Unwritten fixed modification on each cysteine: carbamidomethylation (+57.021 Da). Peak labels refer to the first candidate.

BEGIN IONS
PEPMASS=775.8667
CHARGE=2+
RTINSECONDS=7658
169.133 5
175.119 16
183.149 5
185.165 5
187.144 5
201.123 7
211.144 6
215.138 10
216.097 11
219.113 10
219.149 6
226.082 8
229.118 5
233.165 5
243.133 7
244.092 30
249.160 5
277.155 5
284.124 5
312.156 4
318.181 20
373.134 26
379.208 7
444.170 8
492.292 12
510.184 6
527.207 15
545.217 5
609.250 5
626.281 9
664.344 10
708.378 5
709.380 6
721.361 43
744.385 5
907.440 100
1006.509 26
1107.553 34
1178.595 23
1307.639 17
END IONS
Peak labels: 175.119 (y1 +R); 379.208 (y3 +FG); 492.292 (y4 +I); 664.344 (y6 +GD); 721.361 (y7 +G); 907.440 (y8 +W); 1006.509 (y9 +V); 1107.553 (y10 +T); 1178.595 (y11 +A); 1307.639 (y12 +E); 244.092 (b2 +NE); 373.134 (b3 +E); 444.170 (b4 +A); 545.217 (b5 +T); 226.082 (b2-18); 527.207 (b5-18); 626.281 (b6-18); 216.097 (a2); 201.123 (internal TV); 229.118 (internal DI); 318.181 (internal IFG)
Assignment: NEEATVWGGDIFGR, probability 0.99
Modifications: none; Molecular formula: C68H99N19O23; Theoretical neutral mass: 1549.7161 Da; Intensity explained: 79%; Backbone bonds with an ion: 10 of 13; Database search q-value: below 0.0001; Protein's organism: Aquifex aeolicus; Measured neutral mass: 1549.719 Da

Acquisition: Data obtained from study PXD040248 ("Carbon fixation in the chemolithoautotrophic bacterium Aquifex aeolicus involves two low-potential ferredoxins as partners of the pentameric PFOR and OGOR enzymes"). Sampled organism(s): Aquifex aeolicus. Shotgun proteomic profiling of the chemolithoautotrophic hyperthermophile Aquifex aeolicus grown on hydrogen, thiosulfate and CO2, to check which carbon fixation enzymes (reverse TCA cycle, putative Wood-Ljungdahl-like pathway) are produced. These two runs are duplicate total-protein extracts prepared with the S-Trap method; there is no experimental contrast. The protease here was trypsin. Acquisition: HCD on Q Exactive.